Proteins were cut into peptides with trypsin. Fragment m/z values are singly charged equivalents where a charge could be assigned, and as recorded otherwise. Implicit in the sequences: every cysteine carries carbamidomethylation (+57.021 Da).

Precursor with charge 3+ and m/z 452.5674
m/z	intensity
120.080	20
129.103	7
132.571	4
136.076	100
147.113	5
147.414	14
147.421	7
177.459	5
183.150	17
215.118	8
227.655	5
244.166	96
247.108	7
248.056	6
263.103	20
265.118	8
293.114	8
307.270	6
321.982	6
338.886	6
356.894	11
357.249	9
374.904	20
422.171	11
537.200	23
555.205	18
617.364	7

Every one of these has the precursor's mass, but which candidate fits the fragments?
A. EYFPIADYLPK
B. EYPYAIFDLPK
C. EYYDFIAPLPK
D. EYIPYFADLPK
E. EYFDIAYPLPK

E, namely EYFDIAYPLPK.

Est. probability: 99%
Peak labels:
120.080: Imm-F
129.103: y1-18
136.076: Imm-Y
147.113: y1
227.655: y4(2+)
244.166: y2
263.103: int(FD)
265.118: a2
293.114: b2
357.249: y3
422.171: b3-18
537.200: b4-18
555.205: b4
617.364: y5